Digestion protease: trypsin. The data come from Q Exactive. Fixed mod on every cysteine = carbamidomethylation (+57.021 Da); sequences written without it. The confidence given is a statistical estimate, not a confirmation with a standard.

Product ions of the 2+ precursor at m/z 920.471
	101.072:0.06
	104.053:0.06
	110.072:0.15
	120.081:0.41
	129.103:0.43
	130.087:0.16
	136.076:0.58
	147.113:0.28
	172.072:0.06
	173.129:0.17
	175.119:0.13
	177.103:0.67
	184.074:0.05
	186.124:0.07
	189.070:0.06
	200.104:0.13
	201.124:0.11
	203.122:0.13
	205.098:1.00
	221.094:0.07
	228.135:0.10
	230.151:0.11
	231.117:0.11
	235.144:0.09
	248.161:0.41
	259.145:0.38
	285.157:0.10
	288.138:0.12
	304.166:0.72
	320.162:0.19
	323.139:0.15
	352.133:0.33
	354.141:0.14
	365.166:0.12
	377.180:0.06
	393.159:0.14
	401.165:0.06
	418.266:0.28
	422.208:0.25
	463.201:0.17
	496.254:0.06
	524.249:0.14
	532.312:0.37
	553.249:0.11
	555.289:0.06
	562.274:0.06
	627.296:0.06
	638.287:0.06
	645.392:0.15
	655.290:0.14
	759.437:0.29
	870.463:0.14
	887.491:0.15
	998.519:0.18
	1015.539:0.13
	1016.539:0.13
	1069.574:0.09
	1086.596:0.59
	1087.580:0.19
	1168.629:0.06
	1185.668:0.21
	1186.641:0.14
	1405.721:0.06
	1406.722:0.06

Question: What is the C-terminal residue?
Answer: Lysine, written K.

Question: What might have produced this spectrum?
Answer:
* GFVMGYVAQQNLNGITK, probability 99%

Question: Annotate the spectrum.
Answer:
205.098	b2
304.166	b3
177.103	a2
1086.596	y10
136.076	Imm-Y
129.103	y1-H2O
120.081	Imm-F
248.161	y2
532.312	y5
352.133	int. MGY
759.437	y7
147.113	y1
418.266	y4
1185.668	y11
320.162	int. GYV
998.519	y9-NH3
130.087	y1-NH3
645.392	y6
887.491	y8
870.463	y8-NH3
655.290	b6
1016.539	y9 iso1
203.122	int. VM-CO
1015.539	y9
200.104	int. AQ
288.138	int. VMG
230.151	y2-H2O
231.117	int. VM
228.135	int. NL
285.157	int. LNG
1069.574	y10-NH3
221.094	int. GY
101.072	Imm-Q
104.053	Imm-M
1406.722	y13 iso1
189.070	int. MG
1168.629	y11-NH3
627.296	a6
1405.721	y13
172.072	int. NG